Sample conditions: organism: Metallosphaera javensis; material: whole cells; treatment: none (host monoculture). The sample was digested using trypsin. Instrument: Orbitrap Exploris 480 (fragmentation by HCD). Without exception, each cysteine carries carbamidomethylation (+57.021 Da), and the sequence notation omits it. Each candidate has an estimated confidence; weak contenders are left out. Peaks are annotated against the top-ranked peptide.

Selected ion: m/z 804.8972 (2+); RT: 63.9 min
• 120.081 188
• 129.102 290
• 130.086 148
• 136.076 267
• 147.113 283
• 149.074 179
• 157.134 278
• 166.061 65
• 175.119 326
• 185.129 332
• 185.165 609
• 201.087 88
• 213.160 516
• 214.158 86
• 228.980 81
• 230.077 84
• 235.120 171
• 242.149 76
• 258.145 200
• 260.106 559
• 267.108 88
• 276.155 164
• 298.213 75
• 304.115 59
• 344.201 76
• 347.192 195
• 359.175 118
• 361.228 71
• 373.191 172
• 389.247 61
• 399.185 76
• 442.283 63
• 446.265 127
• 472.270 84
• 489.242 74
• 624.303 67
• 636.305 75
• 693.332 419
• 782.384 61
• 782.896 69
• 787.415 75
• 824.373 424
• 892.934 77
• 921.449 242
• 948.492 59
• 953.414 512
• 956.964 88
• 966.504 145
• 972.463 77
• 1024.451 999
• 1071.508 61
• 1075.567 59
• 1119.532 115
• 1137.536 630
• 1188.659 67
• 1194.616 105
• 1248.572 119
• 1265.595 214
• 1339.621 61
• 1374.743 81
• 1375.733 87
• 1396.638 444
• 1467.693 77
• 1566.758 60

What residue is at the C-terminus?
Arginine, written R.

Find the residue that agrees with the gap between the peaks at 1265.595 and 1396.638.
They sit 131.043 apart, and that matches methionine (M) (residue mass 131.040).

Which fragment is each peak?
175.12 = y1 +R, 489.24 = y4 +NAE, 636.31 = y5 +F, 693.33 = y6 +G, 824.37 = y7 +M, 953.41 = y8 +E, 1024.45 = y9 +A, 1137.54 = y10 +L, 1265.60 = y11 +Q, 1396.64 = y12 +M, 213.16 = b2 +LV, 344.20 = b3 +M, 1119.53 = y10-H2O, 1248.57 = y11-NH3, 185.17 = a2, 157.13 = internal LA-CO, 185.13 = internal LA, 201.09 = internal AE, 242.15 = internal QL, 260.11 = internal MQ, 359.18 = internal VMQ, 373.19 = internal MQL, 120.08 = immonium F

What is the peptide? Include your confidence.
LVMQLAEMGFNAER
Probability correct: 99%

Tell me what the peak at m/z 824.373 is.
You are looking at y7 at m/z 824.373, which corresponds to the last 7 residues (MGFNAER), charge 1+.

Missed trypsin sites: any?
None.

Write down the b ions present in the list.
b2 and b3.

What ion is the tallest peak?
That peak, m/z 1024.451, is y9: the last 9 residues (AEMGFNAER), charge 1+.